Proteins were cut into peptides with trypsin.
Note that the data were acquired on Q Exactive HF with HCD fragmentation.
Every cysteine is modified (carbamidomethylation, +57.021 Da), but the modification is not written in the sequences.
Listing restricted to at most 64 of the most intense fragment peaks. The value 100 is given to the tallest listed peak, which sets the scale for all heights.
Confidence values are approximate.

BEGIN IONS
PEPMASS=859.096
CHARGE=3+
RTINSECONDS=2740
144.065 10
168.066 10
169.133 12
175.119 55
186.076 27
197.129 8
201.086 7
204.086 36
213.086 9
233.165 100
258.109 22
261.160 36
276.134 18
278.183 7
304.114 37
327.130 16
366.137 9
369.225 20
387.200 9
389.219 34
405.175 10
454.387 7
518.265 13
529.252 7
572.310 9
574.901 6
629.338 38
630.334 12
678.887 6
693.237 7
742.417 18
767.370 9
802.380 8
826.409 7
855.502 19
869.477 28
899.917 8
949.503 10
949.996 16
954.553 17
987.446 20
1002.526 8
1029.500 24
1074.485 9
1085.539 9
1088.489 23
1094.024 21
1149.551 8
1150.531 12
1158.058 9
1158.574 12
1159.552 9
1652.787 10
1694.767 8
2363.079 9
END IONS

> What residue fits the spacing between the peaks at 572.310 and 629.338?
For a gap of 57.028, the match is glycine (G), with residue mass 57.021.

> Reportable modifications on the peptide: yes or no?
No.

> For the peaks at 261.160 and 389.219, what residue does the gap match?
Difference 128.059, in line with glutamine (Q) (residue mass 128.059).

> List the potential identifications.
LFQECCPQSTDRVVLIGGKPDR
How sure: 99%

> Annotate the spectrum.
175.119 is y1 | 213.086 is int(PD) | 233.165 is a2 | 258.109 is int(QE) | 261.160 is b2 | 276.134 is int(FQ) | 304.114 is int(STD) | 387.200 is y3 | 389.219 is b3 | 405.175 is int(FQE) | 518.265 is b4 | 572.310 is y5 | 629.338 is y6 | 742.417 is y7 | 855.502 is y8 | 869.477 is y16(2+) | 949.503 is y17(2+) | 1029.500 is y18(2+) | 1085.539 is y19-17(2+) | 1094.024 is y19(2+) | 1149.551 is y20-17(2+) | 1158.058 is y20(2+)

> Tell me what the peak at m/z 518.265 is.
Assignment for m/z 518.265: b4, i.e. the first 4 residues (LFQE), charge 1+.

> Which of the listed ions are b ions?
b2, b3 and b4.

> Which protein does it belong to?
Heterogeneous nuclear ribonucleoprotein K (HNRNPK, Q3T0D0), residues 180 to 201.